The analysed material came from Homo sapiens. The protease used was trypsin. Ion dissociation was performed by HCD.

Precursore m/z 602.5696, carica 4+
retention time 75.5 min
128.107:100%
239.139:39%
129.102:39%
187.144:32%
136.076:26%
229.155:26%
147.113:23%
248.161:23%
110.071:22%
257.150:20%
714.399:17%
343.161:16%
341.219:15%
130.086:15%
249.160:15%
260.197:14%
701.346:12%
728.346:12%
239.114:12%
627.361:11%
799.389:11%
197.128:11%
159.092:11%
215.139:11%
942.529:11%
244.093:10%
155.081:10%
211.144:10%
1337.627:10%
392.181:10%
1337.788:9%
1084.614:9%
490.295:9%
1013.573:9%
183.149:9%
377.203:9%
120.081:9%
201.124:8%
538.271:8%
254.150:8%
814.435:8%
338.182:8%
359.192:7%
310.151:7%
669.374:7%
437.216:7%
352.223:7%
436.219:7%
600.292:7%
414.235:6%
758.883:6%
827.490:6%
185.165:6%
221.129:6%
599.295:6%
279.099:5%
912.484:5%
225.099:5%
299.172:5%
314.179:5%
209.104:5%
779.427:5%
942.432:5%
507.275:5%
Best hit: [Acetyl]-LTLYDIAHTPGVAADLSHIETK (90%)
Mods: acetylation on the N-terminus; Monoisotopic mass: 2406.2431 Da; Precursor mass error: +2.6 ppm; Bond coverage: 6 of 21; From protein: Malate dehydrogenase, mitochondrial (MDH2, P40926); Stretches of unproven order: L1-T2, L3-D15, L16-S17, H18-I19
Interpreted peaks:
y1: 147.113
y2: 248.161
y3: 377.203
y5 2+: 314.179
y7 2+: 414.235
b2: 257.150
y1-H2O: 129.102
y1-NH3: 130.086
y3-H2O: 359.192
b2-H2O: 239.139
b3-H2O: 352.223
b7-H2O: 814.435
a1: 128.107
a2: 229.155
int. PG: 155.081
int. TL-CO: 187.144
int. TL-H2O: 197.128
int. LS: 201.124
int. AH: 209.104
int. TL: 215.139
int. SH: 225.099
int. HT: 239.114
int. PGV: 254.150
int. YD: 279.099
int. GVAA: 299.172
int. AHT: 310.151
int. LSH: 338.182
int. LYD: 392.181
int. DIAH: 437.216
immonium H: 110.071
immonium Y: 136.076